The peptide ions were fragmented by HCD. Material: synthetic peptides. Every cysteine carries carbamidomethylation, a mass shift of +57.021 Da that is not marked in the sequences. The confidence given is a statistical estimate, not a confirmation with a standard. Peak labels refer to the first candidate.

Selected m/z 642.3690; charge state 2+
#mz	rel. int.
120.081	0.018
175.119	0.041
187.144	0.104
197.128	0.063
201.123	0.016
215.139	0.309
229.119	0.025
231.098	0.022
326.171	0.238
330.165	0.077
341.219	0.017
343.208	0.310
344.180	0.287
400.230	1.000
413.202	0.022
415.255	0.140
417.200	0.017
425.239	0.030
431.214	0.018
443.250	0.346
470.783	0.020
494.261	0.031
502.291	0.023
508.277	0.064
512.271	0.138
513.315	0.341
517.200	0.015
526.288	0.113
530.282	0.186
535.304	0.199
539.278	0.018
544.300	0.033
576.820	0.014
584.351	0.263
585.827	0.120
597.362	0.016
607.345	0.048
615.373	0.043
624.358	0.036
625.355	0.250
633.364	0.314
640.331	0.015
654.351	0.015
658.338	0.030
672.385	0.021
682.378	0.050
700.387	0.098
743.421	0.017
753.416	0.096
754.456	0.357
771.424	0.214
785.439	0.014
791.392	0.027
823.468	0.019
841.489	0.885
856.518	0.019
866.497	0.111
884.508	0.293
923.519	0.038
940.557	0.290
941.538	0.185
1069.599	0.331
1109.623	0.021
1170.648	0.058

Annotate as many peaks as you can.
y4 400.230
y9 841.489
y8 754.456
b4 443.250
y5 513.315
y11 1069.599
precursor-18^2+ 633.364
y3 343.208
b2 215.139
b9 884.508
y10 940.557
b3 344.180
y6 584.351
b6-18 625.355
b3-18 326.171
b8 771.424
y11^2+ 535.304
b5 530.282
b10 941.538
a4 415.255
b5-18 512.271
y12^2+ 585.827
b9-18 866.497
a2 187.144
b7 700.387
b8-18 753.416
int TEV 330.165
b2-18 197.128
y12 1170.648
b7-18 682.378
y1 175.119
b10-18 923.519
b4-18 425.239
int EV 229.119
int TE 231.098
b12 1109.623
y10^2+ 470.783
a9 856.518
int TEVS 417.200
int SL 201.123
y12-18^2+ 576.820

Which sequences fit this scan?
{"ITEVSLGALGPAR": 0.99}